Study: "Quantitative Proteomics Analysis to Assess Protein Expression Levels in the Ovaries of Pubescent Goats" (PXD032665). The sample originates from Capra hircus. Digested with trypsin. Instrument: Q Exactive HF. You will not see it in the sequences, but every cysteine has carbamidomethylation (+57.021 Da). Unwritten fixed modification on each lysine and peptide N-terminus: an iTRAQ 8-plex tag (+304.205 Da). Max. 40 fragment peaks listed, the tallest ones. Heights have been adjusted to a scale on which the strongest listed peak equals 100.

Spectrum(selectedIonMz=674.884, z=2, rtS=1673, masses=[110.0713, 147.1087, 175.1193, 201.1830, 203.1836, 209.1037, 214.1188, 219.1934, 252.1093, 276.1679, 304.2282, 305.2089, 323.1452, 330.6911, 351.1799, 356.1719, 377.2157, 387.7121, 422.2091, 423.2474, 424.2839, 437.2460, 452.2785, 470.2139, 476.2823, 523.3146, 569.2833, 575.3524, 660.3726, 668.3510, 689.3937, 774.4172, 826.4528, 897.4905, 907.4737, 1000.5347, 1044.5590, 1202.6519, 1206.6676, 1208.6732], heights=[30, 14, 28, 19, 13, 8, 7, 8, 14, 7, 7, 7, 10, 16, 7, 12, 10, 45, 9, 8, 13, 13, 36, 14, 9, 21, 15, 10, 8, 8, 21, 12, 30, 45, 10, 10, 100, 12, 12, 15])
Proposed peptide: FAHNVVTTR
Estimated probability: 99%
Mods: only the fixed ones
Calculated mass: 1347.7566 Da
Backbone bonds with an ion: 8 of 8
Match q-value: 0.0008
Measured neutral mass: 1347.753 Da
Assigned peaks: b4(2+) (387.7121), y8 (897.4905), b1 (452.2785), Imm-H (110.0713), y7 (826.4528), y1 (175.1193), y6 (689.3937), b2 (523.3146), HN internal (252.1093), a1 (424.2839), b5(2+) (437.2460), b4 (774.4172), y5 (575.3524), y3 (377.2157), AHN internal (323.1452), y4 (476.2823), b3 (660.3726), AH internal (209.1037), y2 (276.1679), NV internal (214.1188), HNV internal (351.1799)